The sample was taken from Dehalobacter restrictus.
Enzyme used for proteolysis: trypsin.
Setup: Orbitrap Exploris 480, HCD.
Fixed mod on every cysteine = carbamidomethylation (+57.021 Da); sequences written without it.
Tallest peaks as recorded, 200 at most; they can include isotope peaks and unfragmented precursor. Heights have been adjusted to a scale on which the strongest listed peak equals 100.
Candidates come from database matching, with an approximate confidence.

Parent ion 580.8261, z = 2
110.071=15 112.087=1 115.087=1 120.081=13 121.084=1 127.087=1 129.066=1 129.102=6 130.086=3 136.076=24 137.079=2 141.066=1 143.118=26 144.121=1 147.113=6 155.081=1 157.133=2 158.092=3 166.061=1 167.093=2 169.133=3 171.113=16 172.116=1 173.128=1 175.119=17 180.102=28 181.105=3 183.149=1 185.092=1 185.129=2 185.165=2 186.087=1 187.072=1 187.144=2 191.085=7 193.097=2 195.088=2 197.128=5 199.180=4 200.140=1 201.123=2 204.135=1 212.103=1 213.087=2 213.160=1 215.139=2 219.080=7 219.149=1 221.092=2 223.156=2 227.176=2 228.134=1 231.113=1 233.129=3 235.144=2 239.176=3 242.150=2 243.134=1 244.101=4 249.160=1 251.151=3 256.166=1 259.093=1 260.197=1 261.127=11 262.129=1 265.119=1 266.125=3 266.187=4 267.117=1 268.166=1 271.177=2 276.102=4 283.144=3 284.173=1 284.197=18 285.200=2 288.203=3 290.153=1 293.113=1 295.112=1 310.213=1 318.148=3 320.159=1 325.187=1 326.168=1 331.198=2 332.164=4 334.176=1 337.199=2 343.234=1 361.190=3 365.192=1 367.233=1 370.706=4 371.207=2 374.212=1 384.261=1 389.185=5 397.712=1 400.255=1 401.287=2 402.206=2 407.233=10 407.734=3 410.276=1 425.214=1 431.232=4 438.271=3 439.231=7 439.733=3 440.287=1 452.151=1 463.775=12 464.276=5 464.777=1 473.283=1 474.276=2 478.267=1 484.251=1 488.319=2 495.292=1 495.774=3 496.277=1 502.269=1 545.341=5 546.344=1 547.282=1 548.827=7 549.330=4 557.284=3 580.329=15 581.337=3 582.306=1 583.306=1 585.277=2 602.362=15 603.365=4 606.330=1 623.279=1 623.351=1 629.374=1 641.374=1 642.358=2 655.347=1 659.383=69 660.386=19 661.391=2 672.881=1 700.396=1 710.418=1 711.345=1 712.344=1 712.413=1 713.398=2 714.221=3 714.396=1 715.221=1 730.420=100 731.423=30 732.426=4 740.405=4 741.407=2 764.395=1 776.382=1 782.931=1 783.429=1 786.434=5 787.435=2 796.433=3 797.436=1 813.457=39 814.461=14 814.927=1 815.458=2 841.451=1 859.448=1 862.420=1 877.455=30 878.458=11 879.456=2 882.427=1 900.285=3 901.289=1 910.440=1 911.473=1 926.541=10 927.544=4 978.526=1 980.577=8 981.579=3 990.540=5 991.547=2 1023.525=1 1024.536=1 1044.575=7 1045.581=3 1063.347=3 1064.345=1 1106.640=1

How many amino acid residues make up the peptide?
Number of residues: 12.

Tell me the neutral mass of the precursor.
1159.638 Da. Working: subtract the proton mass 1.00728 from the m/z, then multiply by 2.

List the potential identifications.
#1 GIIM(ox)AGGGSLLR 0.99

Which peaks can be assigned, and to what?
* 112.087 = imm(R-NH3)
* 129.066 = AG internal
* 143.118 = a2
* 144.121 = a2 isotope
* 158.092 = y1-NH3
* 171.113 = b2
* 172.116 = b2 isotope
* 173.128 = SL-CO internal
* 175.119 = y1
* 186.087 = AGG internal
* 191.085 = M(ox)A-CO internal
* 199.180 = II-CO internal
* 201.123 = SL internal
* 219.080 = M(ox)A internal
* 227.176 = II internal
* 261.127 = IM(ox) internal
* 262.129 = IM(ox) internal isotope
* 266.187 = b3-H2O
* 271.177 = y2-NH3
* 276.102 = M(ox)AG internal
* 284.197 = b3
* 285.200 = b3 isotope
* 288.203 = y2
* 332.164 = IM(ox)A internal
* 367.233 = b4-CH4SO
* 374.212 = IIM(ox) internal
* 384.261 = y3-NH3
* 389.185 = IM(ox)AG internal
* 401.287 = y3
* 407.233 = y9-CH4SO 2+
* 407.734 = y9-CH4SO 2+ isotope
* 431.232 = b4
* 438.271 = b5-CH4SO
* 439.231 = y9 2+
* 439.733 = y9 2+ isotope
* 463.775 = y10-CH4SO 2+
* 464.276 = y10-CH4SO 2+ isotope
* 464.777 = y10-CH4SO 2+ 2nd isotope
* 474.276 = a5
* 488.319 = y4
* 495.292 = b6-CH4SO
* 495.774 = y10 2+
* 496.277 = y10 2+ isotope
* 502.269 = b5
* 545.341 = y5
* 546.344 = y5 isotope
* 548.827 = prec-CH4SO 2+
* 549.330 = prec-CH4SO 2+ isotope
* 602.362 = y6
* 603.365 = y6 isotope
* 641.374 = y7-H2O
* 642.358 = y7-NH3
* 659.383 = y7
* 660.386 = y7 isotope
* 661.391 = y7 2nd isotope
* 712.413 = y8-H2O
* 713.398 = y8-NH3
* 714.396 = y8-NH3 isotope
* 730.420 = y8
* 731.423 = y8 isotope
* 732.426 = y8 2nd isotope
* 813.457 = y9-CH4SO
* 814.461 = y9-CH4SO isotope
* 815.458 = y9-CH4SO 2nd isotope
* 859.448 = y9-H2O
* 877.455 = y9
* 878.458 = y9 isotope
* 879.456 = y9 2nd isotope
* 926.541 = y10-CH4SO
* 927.544 = y10-CH4SO isotope
* 990.540 = y10
* 991.547 = y10 isotope

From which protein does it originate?
Cell shape-determining protein MreB (mreB, A0A857DM47), residues 280 to 291.